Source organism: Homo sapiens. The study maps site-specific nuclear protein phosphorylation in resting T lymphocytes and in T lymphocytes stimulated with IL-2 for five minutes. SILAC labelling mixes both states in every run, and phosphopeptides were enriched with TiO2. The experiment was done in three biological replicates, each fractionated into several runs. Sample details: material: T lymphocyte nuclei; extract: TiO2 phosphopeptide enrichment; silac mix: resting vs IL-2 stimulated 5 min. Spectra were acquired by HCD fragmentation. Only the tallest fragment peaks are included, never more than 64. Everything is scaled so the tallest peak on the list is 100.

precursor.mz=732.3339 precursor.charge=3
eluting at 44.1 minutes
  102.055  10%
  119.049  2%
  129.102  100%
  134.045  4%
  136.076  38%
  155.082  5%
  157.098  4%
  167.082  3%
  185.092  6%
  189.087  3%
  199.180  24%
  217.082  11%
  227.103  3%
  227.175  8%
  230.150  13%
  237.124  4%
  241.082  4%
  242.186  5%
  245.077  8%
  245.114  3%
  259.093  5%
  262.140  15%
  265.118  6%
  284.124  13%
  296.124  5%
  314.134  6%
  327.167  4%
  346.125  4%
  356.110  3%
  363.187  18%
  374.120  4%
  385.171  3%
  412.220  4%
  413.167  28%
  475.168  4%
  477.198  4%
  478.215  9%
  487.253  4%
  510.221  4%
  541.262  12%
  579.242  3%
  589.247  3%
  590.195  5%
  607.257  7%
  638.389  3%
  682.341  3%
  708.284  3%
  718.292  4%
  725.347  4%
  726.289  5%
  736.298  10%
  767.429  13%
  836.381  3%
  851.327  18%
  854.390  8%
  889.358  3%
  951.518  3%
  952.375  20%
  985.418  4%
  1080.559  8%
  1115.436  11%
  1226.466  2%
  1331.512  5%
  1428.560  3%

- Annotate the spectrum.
  134.05 [y1 +D], 262.14 [y2 +K], 363.19 [y3 +T], 478.22 [y4 +D], 607.26 [y5 +E], 736.30 [y6 +E], 851.33 [y7 +D], 952.38 [y8 +T], 1115.44 [y9 +Y], 1331.51 [y11 +SE], 1428.56 [y12 +P], 227.18 [b2 +LL], 638.39 [b6], 767.43 [b7 +E], 951.52 [b9 +PS], 1080.56 [b10 +E], 245.11 [y2-NH3], 589.25 [y5-H2O], 718.29 [y6-H2O], 1226.47 [y10-H2O], 199.18 [a2], 155.08 [internal PG], 157.10 [internal PS-CO], 167.08 [internal PS-H2O], 185.09 [internal PS], 189.09 [internal SE-CO], 217.08 [internal SE], 227.10 [internal EP], 230.15 [internal TK], 237.12 [internal YT-CO], 241.08 [internal EE-H2O], 242.19 [internal LK], 245.08 [internal DE], 259.09 [internal EE], 265.12 [internal YT], 284.12 [internal PGE], 296.12 [internal EPS-H2O], 314.13 [internal EPS], 346.13 [internal TDE], 356.11 [internal DEE-H2O], 374.12 [internal DEE], 412.22 [internal KPGE], 413.17 [internal PGEE], 475.17 [internal TDEE], 477.20 [internal PSEY], 510.22 [internal PGEEP], 102.06 [E immonium], 136.08 [Y immonium]

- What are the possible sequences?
  1. LLKPGEEPSEYTDEEDTKD (firm, 99%)

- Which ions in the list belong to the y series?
  y1, y2, y3, y4, y5, y6, y7, y8, y9, y11 and y12.

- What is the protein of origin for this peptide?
  Membrane-associated progesterone receptor component 2 (PGRMC2, O15173), residues 200 to 218.

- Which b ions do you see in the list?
  b2, b6, b7, b9 and b10.

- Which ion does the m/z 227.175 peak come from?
  m/z 227.175 is b2: the first 2 residues (LL), charge 1+.